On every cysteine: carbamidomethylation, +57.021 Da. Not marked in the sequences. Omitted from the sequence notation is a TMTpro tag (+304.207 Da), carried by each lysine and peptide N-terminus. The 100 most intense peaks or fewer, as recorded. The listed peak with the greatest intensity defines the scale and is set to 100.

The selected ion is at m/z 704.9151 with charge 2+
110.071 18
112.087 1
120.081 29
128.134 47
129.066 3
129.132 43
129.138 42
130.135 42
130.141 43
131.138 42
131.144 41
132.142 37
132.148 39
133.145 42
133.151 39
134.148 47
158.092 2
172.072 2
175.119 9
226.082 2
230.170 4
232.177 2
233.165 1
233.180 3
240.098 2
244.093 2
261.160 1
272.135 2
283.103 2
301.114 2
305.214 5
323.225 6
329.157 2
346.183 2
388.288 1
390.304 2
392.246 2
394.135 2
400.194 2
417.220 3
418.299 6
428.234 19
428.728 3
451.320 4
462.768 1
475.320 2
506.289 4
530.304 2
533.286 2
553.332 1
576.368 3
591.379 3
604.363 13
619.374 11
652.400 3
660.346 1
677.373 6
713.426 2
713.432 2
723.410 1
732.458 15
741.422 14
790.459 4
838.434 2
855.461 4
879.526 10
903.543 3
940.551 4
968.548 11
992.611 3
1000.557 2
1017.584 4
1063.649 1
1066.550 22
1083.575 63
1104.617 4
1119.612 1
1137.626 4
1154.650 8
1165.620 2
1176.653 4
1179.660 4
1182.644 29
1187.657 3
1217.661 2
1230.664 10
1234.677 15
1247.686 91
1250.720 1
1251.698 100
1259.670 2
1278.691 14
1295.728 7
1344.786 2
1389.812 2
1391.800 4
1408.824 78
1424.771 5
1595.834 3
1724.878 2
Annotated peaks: 175.119: y1, 346.183: y3, 417.220: y4, 530.304: y5, 677.373: y6, 790.459: y7, 903.543: y8, 1017.584: y9, 392.246: b1, 506.289: b2, 619.374: b3, 732.458: b4, 879.526: b5, 992.611: b6, 1063.649: b7, 158.092: y1-NH3, 272.135: y2-NH3, 329.157: y3-NH3, 400.194: y4-NH3, 660.346: y6-NH3, 1000.557: y9-NH3, 591.379: a3, 1408.824: precursor, 112.087: immonium R-NH3, 120.081: immonium F, 305.214: tag ion, 128.134: reporter, 129.132: reporter, 129.138: reporter, 130.135: reporter, 130.141: reporter, 131.138: reporter, 131.144: reporter, 132.142: reporter, 132.148: reporter, 133.145: reporter, 133.151: reporter, 134.148: reporter
Call: SNLIFLAGNR 99%
Modifications: only the fixed ones | Formula: C57[13C]7H106N16[15N]2O17 | Calculated mass: 1407.8159 Da | Mass error: -0.2 ppm | Intensity explained: 56% | Backbone bonds with an ion: 8 of 9 | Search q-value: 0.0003 | Source protein: Alanyl-tRNA editing protein Aarsd1 (Aarsd1, Q5XI97) | Species: Rattus norvegicus | Residues the ladder does not order: G8-N9

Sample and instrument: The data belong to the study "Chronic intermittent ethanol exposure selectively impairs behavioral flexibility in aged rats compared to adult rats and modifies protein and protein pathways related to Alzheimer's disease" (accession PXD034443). The sample comes from Rattus norvegicus. Sample conditions: material: hippocampus; time: aged (70 weeks old at start); tmt mix: ethanol gavage and water gavage rats; fraction: 18. Proteolysis was carried out with trypsin. Instrument for these spectra: Q Exactive HF.